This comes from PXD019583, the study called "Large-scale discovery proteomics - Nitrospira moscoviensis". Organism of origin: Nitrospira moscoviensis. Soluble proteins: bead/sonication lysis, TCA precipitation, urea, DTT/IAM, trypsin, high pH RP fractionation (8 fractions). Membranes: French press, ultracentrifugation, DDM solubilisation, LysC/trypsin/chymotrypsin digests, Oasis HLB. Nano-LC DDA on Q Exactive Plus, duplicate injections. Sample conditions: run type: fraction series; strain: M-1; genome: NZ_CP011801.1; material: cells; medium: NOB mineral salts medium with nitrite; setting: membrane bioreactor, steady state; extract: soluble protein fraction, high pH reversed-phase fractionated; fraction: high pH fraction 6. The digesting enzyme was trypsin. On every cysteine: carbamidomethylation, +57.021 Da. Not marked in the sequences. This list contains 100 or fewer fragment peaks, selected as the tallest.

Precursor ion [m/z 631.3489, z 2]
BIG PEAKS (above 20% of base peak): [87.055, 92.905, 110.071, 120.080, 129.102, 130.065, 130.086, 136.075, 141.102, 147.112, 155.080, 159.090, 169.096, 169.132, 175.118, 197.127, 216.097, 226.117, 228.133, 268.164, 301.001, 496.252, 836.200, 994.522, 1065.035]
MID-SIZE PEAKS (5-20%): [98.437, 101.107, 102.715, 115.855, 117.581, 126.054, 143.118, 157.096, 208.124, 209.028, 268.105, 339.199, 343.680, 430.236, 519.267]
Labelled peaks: y1 (147.112), y3 (496.252), y8 (994.522), b2 (169.096), b3 (268.164), b4 (339.199), y1-H2O (129.102), y1-NH3 (130.086), a2 (141.102), immonium K (101.107), immonium Y (136.075), immonium W (159.090)
Sequences that fit:
1) APVATVQVWYK | 99%
Chemical formula: C61H92N14O15
Mass error: -2.7 ppm
Backbone bonds with an ion: 5 of 10
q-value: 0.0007
Protein's organism: Nitrospira moscoviensis
Neutral mass: 1260.683 Da
Order not fixed by the main ion series: A1-P2, T5-V8, W9-Y10